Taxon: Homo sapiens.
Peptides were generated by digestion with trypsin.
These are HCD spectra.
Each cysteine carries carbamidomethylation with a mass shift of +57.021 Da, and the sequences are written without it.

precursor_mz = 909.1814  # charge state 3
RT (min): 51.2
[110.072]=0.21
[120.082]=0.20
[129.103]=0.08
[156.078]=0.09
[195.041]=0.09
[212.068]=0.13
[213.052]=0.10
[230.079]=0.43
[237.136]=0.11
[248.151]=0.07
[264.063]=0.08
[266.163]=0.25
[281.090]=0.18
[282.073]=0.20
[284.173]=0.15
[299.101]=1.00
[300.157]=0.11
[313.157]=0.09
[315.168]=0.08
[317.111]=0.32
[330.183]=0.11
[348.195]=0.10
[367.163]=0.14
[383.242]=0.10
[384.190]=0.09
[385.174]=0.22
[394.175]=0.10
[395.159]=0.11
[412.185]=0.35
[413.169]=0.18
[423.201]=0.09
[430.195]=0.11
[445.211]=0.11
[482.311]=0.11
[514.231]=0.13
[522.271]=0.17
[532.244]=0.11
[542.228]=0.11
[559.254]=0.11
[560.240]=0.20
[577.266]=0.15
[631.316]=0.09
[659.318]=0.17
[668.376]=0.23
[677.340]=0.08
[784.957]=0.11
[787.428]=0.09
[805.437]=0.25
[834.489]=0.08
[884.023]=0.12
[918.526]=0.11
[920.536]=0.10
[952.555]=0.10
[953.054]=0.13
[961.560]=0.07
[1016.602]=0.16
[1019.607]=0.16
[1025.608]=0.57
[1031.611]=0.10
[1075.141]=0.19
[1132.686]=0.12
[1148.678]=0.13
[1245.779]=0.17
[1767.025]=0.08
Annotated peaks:
110.072  Imm-H
120.082  Imm-F
129.103  y1-H2O
212.068  b2-H2O
213.052  b2-NH3
230.079  b2
237.136  int. VH
266.163  y2-H2O
284.173  y2
299.101  b3-H2O
315.168  int. NSL
317.111  b3
330.183  int. SLF-H2O
348.195  int. SLF
383.242  y3
412.185  b4-H2O
413.169  b4-NH3
423.201  int. HGEV
430.195  b4
482.311  y4
559.254  b5-H2O
560.240  b5-NH3
577.266  b5
668.376  y6
787.428  y7-H2O
805.437  y7
918.526  y8
1016.602  y19-H2O++
1025.608  y19++
1031.611  y9
1075.141  y20++
1148.678  y21++
Peptide: DNSLFVPTPVQRGALVLIHGEVVHK
P(correct): 0.99
Mods: none | Precursor error: +5.4 ppm | Source protein: Phytanoyl-CoA dioxygenase domain-containing protein 1 (PHYHD1, Q5SRE7) | Location: 223-247 | Taxon: Homo sapiens | Stretches of unproven order: D1-N2, P7-V16, G20-E21, H24-K25